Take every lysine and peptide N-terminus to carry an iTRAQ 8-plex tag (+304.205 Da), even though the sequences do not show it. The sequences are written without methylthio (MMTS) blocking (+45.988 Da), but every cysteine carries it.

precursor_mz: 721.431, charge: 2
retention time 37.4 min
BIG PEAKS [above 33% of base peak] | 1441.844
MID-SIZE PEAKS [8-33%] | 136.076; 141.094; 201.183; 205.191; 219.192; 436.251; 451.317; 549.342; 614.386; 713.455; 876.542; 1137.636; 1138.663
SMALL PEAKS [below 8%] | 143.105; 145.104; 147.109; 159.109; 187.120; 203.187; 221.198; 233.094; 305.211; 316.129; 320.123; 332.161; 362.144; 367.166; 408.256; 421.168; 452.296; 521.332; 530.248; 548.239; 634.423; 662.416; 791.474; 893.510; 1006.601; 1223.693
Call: MIIEEAK
Posterior probability: 90%
Other contenders: MLLEEAK (prob. 10%)
I/L variants: identical fragment masses.
Mods: only the fixed ones
Molecular formula: C50[13C]14H112N14[15N]2O18S
Calculated mass: 1440.8472 Da
Matched intensity: 44%
Bond coverage: 4 of 6
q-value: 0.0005
Residues the ladder does not order: E4-A6
Fragment matches under the best match: precursor 1441.844 | b1 436.251 | y1 451.317 | b2 549.342 | y5 893.510 | y6 1006.601 | a2 521.332 | intact tag 305.211 | b3 662.416 | a1 408.256 | a3 634.423

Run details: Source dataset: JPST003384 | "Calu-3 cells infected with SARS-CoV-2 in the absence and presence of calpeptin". Taxon: Homo sapiens. Conditions of this sample: strain: Calu-3; material: cells. Cleavage enzyme: trypsin. Recorded on TripleTOF 5600.